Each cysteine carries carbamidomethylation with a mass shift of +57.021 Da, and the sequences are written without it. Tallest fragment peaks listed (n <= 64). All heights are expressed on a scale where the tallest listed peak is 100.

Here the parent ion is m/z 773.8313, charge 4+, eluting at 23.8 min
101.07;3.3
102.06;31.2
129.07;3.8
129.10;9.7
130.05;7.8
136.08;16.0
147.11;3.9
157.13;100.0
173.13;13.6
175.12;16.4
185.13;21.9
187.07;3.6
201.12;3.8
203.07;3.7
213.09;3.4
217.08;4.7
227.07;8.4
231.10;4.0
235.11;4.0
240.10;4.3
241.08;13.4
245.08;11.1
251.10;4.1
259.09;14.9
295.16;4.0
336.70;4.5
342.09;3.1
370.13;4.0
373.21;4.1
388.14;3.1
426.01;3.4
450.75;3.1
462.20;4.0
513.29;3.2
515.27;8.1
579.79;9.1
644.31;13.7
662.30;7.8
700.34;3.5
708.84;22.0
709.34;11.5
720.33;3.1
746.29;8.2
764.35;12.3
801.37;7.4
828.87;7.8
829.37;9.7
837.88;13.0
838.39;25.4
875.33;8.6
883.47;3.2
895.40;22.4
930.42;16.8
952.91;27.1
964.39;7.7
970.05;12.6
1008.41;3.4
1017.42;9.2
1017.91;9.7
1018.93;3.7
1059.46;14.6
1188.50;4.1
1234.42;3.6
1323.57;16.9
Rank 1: ALSDREEEEEDDEEEEEEVEAAAQRR
Confidence: very strong, 99%
Modifications: none | Error: -0.4 ppm | Intensity explained: 70% | Bond coverage: 15 of 25 | Protein: 1-phosphatidylinositol 4,5-bisphosphate phosphodiesterase delta-3 (PLCD3, Q8N3E9) | Position in protein: 494-519 | Species: Homo sapiens | Neutral mass: 3091.296 Da | Order not fixed by the main ion series: A1-L2, S3-E7, V19-E20, A22-R25
Explained peaks:
157.13  a2
102.06  imm(E)
952.91  y16(2+)
895.40  y15(2+)
708.84  y12(2+)
185.13  b2
930.42  b8
175.12  y1
259.09  int EE
1059.46  b9
644.31  y11(2+)
241.08  int EE-H2O
837.88  y14(2+)
970.05  y24(3+)
764.35  y13-H2O(2+)
245.08  int ED
829.37  y14-NH3(2+)
1017.42  y17(2+)
579.79  y10(2+)
227.07  int ED-H2O
515.27  y9(2+)
828.87  y14-H2O(2+)
801.37  b7
217.08  int ED-CO
336.70  y6(2+)
1188.50  b10
370.13  int EEE-H2O
231.10  int EE-CO
201.12  y5(3+)
203.07  int SD
700.34  y12-NH3(2+)
1008.41  y17-H2O(2+)
101.07  imm(Q)
883.47  y8-NH3
513.29  y4-NH3
388.14  int EEE
450.75  y8(2+)

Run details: Taxon: Homo sapiens. The digestion used trypsin. The method of fragmentation was HCD.